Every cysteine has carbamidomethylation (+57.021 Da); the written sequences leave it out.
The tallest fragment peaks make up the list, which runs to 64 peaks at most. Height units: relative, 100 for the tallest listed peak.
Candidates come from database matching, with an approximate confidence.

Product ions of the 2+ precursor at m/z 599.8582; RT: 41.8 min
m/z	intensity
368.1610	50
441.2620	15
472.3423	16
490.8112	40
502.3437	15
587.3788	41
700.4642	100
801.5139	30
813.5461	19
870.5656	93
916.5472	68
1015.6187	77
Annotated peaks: 368.1610 is b4-H2O | 472.3423 is y4 | 490.8112 is y9-H2O++ | 587.3788 is y5 | 700.4642 is y6 | 813.5461 is y7 | 870.5656 is y8
Likeliest peptide: EAQGILDLVIK (confidence 0.99)
Modifications: none
Formula: C54H95N13O17
Mass error: +4.1 ppm
Explained intensity: 64%
Bond coverage: 5 of 10
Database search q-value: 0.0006

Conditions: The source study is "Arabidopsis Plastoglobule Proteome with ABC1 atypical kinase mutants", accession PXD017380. Sampled organism(s): Arabidopsis thaliana. Sample details: strain: Col-0; time: 2.5 weeks growth; medium: soil, 16 hour photoperiod. The protein sample was treated with trypsin for digestion. Measured on Q Exactive.